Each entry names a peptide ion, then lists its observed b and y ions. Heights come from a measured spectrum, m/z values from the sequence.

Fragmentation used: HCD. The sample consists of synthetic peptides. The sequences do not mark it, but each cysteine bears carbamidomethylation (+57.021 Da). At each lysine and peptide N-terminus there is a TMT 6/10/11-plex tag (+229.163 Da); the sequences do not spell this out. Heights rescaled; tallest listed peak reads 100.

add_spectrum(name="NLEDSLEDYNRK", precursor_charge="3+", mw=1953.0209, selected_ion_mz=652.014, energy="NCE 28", Mz=np.array([344.21, 376.28, 405.25, 457.30, 462.76, 586.34, 627.34, 684.85, 701.37, 749.37, 788.40, 789.88, 805.91, 901.48, 1030.53, 1145.55]), rel_int=np.array([10, 11, 100, 5, 36, 8, 68, 11, 32, 7, 9, 5, 9, 9, 8, 16]), ion=["b(1)+", "y(1)+", "y(4)++", "b(2)+", "y(5)++", "b(3)+", "y(8)++", "y(9)++", "b(4)+", "y(10)++", "b(5)+", "b(11)++", "y(11)++", "b(6)+", "b(7)+", "b(8)+"])

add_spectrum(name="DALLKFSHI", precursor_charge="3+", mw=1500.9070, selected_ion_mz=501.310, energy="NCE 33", Mz=np.array([132.10, 269.16, 345.20, 356.19, 416.23, 430.76, 487.31, 500.33, 503.26, 529.32, 573.87, 579.37, 617.38, 642.40, 685.91]), rel_int=np.array([2, 20, 2, 5, 3, 1, 2, 45, 3, 10, 38, 2, 100, 2, 11]), ion=["y(1)+", "y(2)+", "b(1)+", "y(3)+", "b(2)+", "y(5)++", "y(6)++", "b(5)++", "y(4)+", "b(3)+", "b(6)++", "y(8)++", "b(7)++", "b(4)+", "b(8)++"])

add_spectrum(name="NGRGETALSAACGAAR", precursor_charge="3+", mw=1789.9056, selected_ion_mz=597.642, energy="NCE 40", Mz=np.array([175.12, 246.16, 279.17, 372.20, 374.21, 422.73, 458.25, 514.79, 534.25, 558.30, 593.82, 605.28, 629.34, 676.32, 709.36, 737.87, 763.35, 808.90, 844.45, 876.44, 947.47, 1048.52, 1234.58]), rel_int=np.array([100, 7, 9, 12, 17, 13, 18, 18, 21, 40, 33, 21, 28, 23, 17, 24, 63, 13, 11, 18, 16, 10, 10]), ion=["y(1)+", "y(2)+", "b(3)++", "b(5)++", "y(4)+", "b(6)++", "b(7)++", "b(8)++", "y(5)+", "b(9)++", "b(10)++", "y(6)+", "b(11)++", "y(7)+", "b(12)++", "b(13)++", "y(8)+", "b(15)++", "b(6)+", "y(9)+", "y(10)+", "y(11)+", "y(13)+"])

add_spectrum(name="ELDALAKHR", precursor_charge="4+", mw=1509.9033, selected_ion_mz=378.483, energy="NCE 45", Mz=np.array([156.59, 175.12, 312.18, 335.22, 359.21, 370.74, 427.28, 462.80, 472.30, 587.32, 658.36]), rel_int=np.array([3, 50, 9, 5, 100, 27, 10, 5, 28, 67, 8]), ion=["y(2)++", "y(1)+", "y(2)+", "y(3)++", "b(1)+", "y(4)++", "y(5)++", "y(6)++", "b(2)+", "b(3)+", "b(4)+"])

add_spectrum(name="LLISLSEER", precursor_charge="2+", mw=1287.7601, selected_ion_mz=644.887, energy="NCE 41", Mz=np.array([175.12, 304.16, 343.25, 433.20, 456.34, 520.24, 569.42, 633.32, 656.45, 720.35, 769.54, 833.44, 856.57, 946.52, 985.61]), rel_int=np.array([100, 89, 90, 5, 81, 9, 53, 9, 63, 28, 15, 29, 18, 42, 8]), ion=["y(1)+", "y(2)+", "b(1)+", "y(3)+", "b(2)+", "y(4)+", "b(3)+", "y(5)+", "b(4)+", "y(6)+", "b(5)+", "y(7)+", "b(6)+", "y(8)+", "b(7)+"])

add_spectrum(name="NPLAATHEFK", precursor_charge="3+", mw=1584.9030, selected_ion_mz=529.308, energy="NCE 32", Mz=np.array([344.21, 376.28, 395.23, 441.27, 445.75, 467.77, 481.27, 516.79, 523.34, 532.29, 554.35, 605.82, 621.86, 625.39, 652.39, 696.42, 789.45, 797.47, 890.49, 934.53, 961.53, 1032.57]), rel_int=np.array([25, 30, 63, 3, 18, 26, 5, 4, 93, 47, 17, 5, 11, 38, 100, 46, 23, 64, 6, 1, 3, 2]), ion=["b(1)+", "y(1)+", "y(4)++", "b(2)+", "y(5)++", "b(7)++", "y(6)++", "y(7)++", "y(2)+", "b(8)++", "b(3)+", "b(9)++", "y(9)++", "b(4)+", "y(3)+", "b(5)+", "y(4)+", "b(6)+", "y(5)+", "b(7)+", "y(6)+", "y(7)+"])

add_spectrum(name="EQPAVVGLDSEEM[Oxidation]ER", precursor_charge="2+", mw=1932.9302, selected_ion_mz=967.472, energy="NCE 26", Mz=np.array([175.12, 304.16, 359.21, 451.20, 487.27, 580.24, 584.32, 655.36, 709.28, 724.34, 754.43, 788.37, 796.31, 853.50, 910.52, 911.34, 1023.60, 1024.43, 1081.45, 1138.63, 1180.52, 1225.66, 1279.58, 1350.62, 1354.71, 1447.67, 1483.75, 1575.73]), rel_int=np.array([22, 3, 46, 9, 100, 11, 4, 18, 2, 3, 43, 1, 53, 40, 8, 7, 12, 3, 24, 62, 20, 3, 6, 3, 11, 45, 11, 9]), ion=["y(1)+", "y(2)+", "b(1)+", "y(3)+", "b(2)+", "y(4)+", "b(3)+", "b(4)+", "y(5)+", "y(13)++", "b(5)+", "y(14)++", "y(6)+", "b(6)+", "b(7)+", "y(7)+", "b(8)+", "y(8)+", "y(9)+", "b(9)+", "y(10)+", "b(10)+", "y(11)+", "y(12)+", "b(11)+", "y(13)+", "b(12)+", "y(14)+"])

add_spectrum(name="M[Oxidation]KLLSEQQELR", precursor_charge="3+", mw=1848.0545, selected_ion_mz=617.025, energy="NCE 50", Mz=np.array([175.12, 288.20, 367.74, 377.21, 417.25, 424.28, 480.82, 524.34, 545.30, 588.86, 673.36, 736.94, 802.41, 889.44, 1002.52, 1115.61]), rel_int=np.array([100, 77, 3, 2, 6, 4, 2, 2, 7, 2, 20, 3, 8, 15, 10, 8]), ion=["y(1)+", "y(2)+", "b(2)++", "b(1)+", "y(3)+", "b(3)++", "b(4)++", "b(5)++", "y(4)+", "b(6)++", "y(5)+", "y(10)++", "y(6)+", "y(7)+", "y(8)+", "y(9)+"])

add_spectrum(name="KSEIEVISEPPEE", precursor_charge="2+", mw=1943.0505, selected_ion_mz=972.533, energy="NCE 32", Mz=np.array([277.10, 374.16, 471.21, 572.85, 587.43, 629.39, 672.91, 737.43, 785.96, 803.50, 916.59, 1045.63, 1144.70, 1257.78, 1344.81, 1473.86]), rel_int=np.array([1, 23, 100, 21, 4, 15, 8, 8, 4, 3, 3, 8, 8, 7, 4, 9]), ion=["y(2)+", "y(3)+", "y(4)+", "b(6)++", "b(1)+", "b(7)++", "b(8)++", "b(9)++", "b(10)++", "b(3)+", "b(4)+", "b(5)+", "b(6)+", "b(7)+", "b(8)+", "b(9)+"])

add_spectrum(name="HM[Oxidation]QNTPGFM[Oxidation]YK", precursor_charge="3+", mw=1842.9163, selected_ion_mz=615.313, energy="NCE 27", Mz=np.array([321.67, 343.69, 367.23, 376.28, 378.69, 417.23, 429.21, 477.74, 494.26, 506.25, 514.26, 539.34, 544.79, 579.78, 653.30, 686.37, 756.37, 833.44, 857.41, 890.46, 987.52, 1011.49, 1158.56]), rel_int=np.array([2, 5, 4, 17, 18, 5, 39, 2, 100, 11, 3, 24, 7, 10, 17, 17, 7, 4, 33, 8, 24, 3, 1]), ion=["b(3)++", "y(3)++", "b(1)+", "y(1)+", "b(4)++", "y(4)++", "b(5)++", "b(6)++", "y(6)++", "b(7)++", "b(2)+", "y(2)+", "y(7)++", "b(8)++", "b(9)++", "y(3)+", "b(4)+", "y(4)+", "b(5)+", "y(5)+", "y(6)+", "b(7)+", "b(8)+"])

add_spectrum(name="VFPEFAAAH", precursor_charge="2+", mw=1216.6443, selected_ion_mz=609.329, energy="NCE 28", Mz=np.array([156.08, 227.11, 298.15, 329.24, 369.19, 476.31, 516.26, 702.40, 742.35, 849.47, 889.42, 920.51, 991.55, 1062.58]), rel_int=np.array([95, 25, 9, 6, 2, 12, 4, 21, 4, 17, 4, 28, 53, 100]), ion=["y(1)+", "y(2)+", "y(3)+", "b(1)+", "y(4)+", "b(2)+", "y(5)+", "b(4)+", "y(7)+", "b(5)+", "y(8)+", "b(6)+", "b(7)+", "b(8)+"])